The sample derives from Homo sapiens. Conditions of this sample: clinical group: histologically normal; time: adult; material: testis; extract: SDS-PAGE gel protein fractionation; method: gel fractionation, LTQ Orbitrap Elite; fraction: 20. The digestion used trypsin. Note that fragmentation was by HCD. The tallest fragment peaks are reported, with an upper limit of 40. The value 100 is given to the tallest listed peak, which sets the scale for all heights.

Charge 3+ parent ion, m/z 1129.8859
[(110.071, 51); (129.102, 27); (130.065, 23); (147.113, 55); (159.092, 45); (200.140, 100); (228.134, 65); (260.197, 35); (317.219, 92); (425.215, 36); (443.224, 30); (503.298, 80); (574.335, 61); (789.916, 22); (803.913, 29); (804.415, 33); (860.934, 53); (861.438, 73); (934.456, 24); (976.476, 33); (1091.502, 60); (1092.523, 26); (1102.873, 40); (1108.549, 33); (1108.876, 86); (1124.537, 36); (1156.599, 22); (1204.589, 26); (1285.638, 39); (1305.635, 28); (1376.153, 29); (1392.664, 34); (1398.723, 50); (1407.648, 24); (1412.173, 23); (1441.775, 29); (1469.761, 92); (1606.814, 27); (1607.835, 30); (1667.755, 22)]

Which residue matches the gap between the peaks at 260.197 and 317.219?
The gap amounts to 57.022; the matching residue is glycine (G) at residue mass 57.021.

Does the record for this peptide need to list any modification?
Yes, the following: oxidation on M16.

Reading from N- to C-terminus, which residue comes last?
Lysine, K.

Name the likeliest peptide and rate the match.
NLSQILSDREEIAHNM[Oxidation]QSTLDDATDAWGIK
Confidence: 90%

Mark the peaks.
147.11: y1 | 260.20: y2 | 317.22: y3 | 503.30: y4 | 574.34: y5 | 976.48: y9 | 1091.50: y10 | 1204.59: y11 | 1305.64: y12 | 1392.66: y13 | 1667.76: y15 | 228.13: b2 | 443.22: b4 | 1156.60: b10 | 1285.64: b11 | 1398.72: b12 | 1469.76: b13 | 1606.81: b14 | 803.91: b14^2 | 860.93: b15^2 | 934.46: b16^2 | 1092.52: b19^2 | 1407.65: b25^2 | 129.10: y1-18 | 425.22: b4-18 | 200.14: a2 | 1108.55: precursor-64^3 | 110.07: imm. H | 159.09: imm. W | 804.42: b14^2+i | 861.44: b15^2+i | 1108.88: precursor-64^3+i

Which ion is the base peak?
m/z 200.140, ion a2, the first 2 residues (NL), charge 1+, minus CO.

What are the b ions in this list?
b2, b4, b10, b11, b12, b13, b14, b15, b16, b19 and b25.